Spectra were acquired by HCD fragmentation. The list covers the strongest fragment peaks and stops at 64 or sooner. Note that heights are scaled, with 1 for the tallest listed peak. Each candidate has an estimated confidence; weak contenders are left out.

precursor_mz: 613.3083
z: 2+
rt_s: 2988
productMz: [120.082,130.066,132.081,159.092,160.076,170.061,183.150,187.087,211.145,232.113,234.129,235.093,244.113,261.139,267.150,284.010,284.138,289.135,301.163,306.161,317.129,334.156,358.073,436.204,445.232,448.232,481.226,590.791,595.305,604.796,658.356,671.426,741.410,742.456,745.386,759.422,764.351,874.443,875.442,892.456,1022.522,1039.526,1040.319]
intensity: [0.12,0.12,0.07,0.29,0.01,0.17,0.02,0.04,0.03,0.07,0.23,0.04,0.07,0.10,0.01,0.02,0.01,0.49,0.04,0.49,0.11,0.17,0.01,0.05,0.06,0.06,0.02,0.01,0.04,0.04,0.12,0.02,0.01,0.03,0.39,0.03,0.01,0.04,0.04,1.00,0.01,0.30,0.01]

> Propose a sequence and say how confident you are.
WFFSGRPLTD
Probability: 0.99

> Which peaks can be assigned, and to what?
235.093: y2, 445.232: y4, 658.356: y6, 745.386: y7, 892.456: y8, 1039.526: y9, 334.156: b2, 481.226: b3, 874.443: y8-H2O, 764.351: b6-NH3, 306.161: a2, 604.796: p-NH3++, 183.150: internal PL-CO, 211.145: internal PL, 301.163: internal SGR, 448.232: internal FSGR, 120.082: F immonium, 159.092: W immonium

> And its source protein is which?
Ubiquitin domain-containing protein 2 (UBTD2, Q8WUN7), residues 194 to 203.